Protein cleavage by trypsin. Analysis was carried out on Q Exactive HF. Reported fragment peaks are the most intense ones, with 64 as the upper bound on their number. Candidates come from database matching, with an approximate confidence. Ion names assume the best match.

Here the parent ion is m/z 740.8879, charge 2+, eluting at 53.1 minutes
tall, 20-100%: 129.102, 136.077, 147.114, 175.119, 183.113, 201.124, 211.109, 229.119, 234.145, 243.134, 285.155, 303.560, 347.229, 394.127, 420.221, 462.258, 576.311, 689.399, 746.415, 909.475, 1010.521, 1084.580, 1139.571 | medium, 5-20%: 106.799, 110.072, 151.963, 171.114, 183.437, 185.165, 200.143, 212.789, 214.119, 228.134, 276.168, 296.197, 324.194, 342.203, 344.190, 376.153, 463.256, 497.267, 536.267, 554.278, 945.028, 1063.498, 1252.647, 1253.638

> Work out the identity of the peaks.
ion	m/z
y1 +R	175.119
y2 +T	276.168
y4 +GS	420.221
y6 +GV	576.311
y7 +L	689.399
y8 +G	746.415
y9 +Y	909.475
y10 +T	1010.521
y11 +E	1139.571
y12 +I	1252.647
b2 +EV	229.119
b3 +I	342.203
b2-H2O	211.109
b3-H2O	324.194
b5-H2O	554.278
a2	201.124
int(GL)	171.114
int(GVG)	214.119
int(GLG)	228.134
int(IE)	243.134
immonium Y	136.077

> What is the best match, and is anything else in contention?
{"EVIETYGLGVGSTR": "99%"}

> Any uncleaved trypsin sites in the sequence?
No.

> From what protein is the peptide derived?
Serine palmitoyltransferase long chain base subunit 3 (SPTLC3, A0ABI0NZP2), residues 183 to 196.